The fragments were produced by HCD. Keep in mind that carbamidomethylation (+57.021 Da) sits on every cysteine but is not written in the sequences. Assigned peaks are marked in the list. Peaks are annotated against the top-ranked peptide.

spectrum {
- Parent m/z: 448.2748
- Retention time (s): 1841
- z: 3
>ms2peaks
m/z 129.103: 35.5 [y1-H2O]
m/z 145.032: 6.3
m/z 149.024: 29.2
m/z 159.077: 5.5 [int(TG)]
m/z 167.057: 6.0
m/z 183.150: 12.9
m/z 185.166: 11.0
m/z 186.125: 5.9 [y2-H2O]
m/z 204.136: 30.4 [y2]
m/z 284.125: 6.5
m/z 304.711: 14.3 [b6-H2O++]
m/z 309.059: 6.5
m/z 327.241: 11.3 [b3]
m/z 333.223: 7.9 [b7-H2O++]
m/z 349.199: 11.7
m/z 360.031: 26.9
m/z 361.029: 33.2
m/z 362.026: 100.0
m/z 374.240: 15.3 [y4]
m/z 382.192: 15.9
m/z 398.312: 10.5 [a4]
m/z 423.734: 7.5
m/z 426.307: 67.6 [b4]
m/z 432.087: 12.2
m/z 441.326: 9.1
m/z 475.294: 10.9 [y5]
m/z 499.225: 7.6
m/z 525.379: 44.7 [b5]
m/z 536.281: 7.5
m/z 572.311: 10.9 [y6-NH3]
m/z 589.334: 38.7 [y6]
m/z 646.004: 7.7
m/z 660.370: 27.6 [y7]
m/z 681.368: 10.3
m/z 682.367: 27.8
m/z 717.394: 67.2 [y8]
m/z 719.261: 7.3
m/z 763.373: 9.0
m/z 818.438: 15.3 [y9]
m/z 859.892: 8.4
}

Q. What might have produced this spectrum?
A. KVVVVTGANTGIGK (near certain, 99%)

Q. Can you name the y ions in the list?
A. y2, y4, y5, y6, y7, y8 and y9.